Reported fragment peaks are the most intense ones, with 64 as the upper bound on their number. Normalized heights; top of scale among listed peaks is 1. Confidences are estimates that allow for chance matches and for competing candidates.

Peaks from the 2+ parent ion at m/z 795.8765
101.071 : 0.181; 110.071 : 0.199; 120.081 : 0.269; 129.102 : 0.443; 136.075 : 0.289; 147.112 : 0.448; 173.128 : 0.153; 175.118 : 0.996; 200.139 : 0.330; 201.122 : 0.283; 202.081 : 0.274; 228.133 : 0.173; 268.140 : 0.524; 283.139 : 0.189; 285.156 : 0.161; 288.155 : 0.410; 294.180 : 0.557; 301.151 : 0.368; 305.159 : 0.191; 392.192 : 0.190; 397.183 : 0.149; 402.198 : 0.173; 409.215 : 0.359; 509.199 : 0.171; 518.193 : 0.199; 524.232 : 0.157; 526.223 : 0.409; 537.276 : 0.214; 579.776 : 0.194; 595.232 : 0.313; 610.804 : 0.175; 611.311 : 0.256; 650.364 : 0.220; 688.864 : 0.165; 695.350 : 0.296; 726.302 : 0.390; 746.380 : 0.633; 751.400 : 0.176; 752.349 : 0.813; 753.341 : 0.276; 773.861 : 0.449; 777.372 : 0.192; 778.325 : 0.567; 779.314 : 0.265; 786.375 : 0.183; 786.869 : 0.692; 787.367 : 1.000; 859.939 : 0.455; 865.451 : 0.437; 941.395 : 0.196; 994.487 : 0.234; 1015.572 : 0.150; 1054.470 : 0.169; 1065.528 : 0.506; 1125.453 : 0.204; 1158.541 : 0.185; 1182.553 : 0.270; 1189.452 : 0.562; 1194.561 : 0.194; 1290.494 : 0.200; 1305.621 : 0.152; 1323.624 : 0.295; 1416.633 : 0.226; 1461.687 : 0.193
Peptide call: [Gln->pyro-Glu]-QREEAENTLQSFR
Reliability: 0.99
Modifications: cyclisation to pyroglutamate on the N-terminus
Elemental formula: C66H103N21O25
Mass error: -3.1 ppm
Intensity explained: 44%
Bond coverage: 10 of 12
Protein: Vimentin (VIM, P08670)
Taxon: Homo sapiens
Neutral mass: 1589.738 Da
Fragment matches:
101.071 : 0.181 (imm(Q)); 110.071 : 0.199 (unassigned); 120.081 : 0.269 (imm(F)); 129.102 : 0.443 (unassigned); 136.075 : 0.289 (unassigned); 147.112 : 0.448 (unassigned); 173.128 : 0.153 (unassigned); 175.118 : 0.996 (y1); 200.139 : 0.330 (unassigned); 201.122 : 0.283 (unassigned); 202.081 : 0.274 (unassigned); 228.133 : 0.173 (unassigned); 268.140 : 0.524 (b2); 283.139 : 0.189 (unassigned); 285.156 : 0.161 (unassigned); 288.155 : 0.410 (unassigned); 294.180 : 0.557 (unassigned); 301.151 : 0.368 (unassigned); 305.159 : 0.191 (y2-NH3); 392.192 : 0.190 (y3-NH3); 397.183 : 0.149 (b3); 402.198 : 0.173 (unassigned); 409.215 : 0.359 (y3); 509.199 : 0.171 (b4-NH3); 518.193 : 0.199 (unassigned); 524.232 : 0.157 (unassigned); 526.223 : 0.409 (b4); 537.276 : 0.214 (y4); 579.776 : 0.194 (unassigned); 595.232 : 0.313 (unassigned); 610.804 : 0.175 (unassigned); 611.311 : 0.256 (unassigned); 650.364 : 0.220 (y5); 688.864 : 0.165 (unassigned); 695.350 : 0.296 (unassigned); 726.302 : 0.390 (b6); 746.380 : 0.633 (unassigned); 751.400 : 0.176 (y6); 752.349 : 0.813 (unassigned); 753.341 : 0.276 (unassigned); 773.861 : 0.449 (unassigned); 777.372 : 0.192 (unassigned); 778.325 : 0.567 (unassigned); 779.314 : 0.265 (unassigned); 786.375 : 0.183 (unassigned); 786.869 : 0.692 (p-H2O++); 787.367 : 1.000 (p-NH3++); 859.939 : 0.455 (unassigned); 865.451 : 0.437 (y7); 941.395 : 0.196 (b8); 994.487 : 0.234 (y8); 1015.572 : 0.150 (unassigned); 1054.470 : 0.169 (b9); 1065.528 : 0.506 (y9); 1125.453 : 0.204 (unassigned); 1158.541 : 0.185 (unassigned); 1182.553 : 0.270 (b10); 1189.452 : 0.562 (unassigned); 1194.561 : 0.194 (y10); 1290.494 : 0.200 (unassigned); 1305.621 : 0.152 (y11-H2O); 1323.624 : 0.295 (y11); 1416.633 : 0.226 (b12); 1461.687 : 0.193 (y12-H2O)

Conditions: Biological source: Homo sapiens. Sample conditions: material: cell line; strain: 59M. Peptide fragmentation: HCD.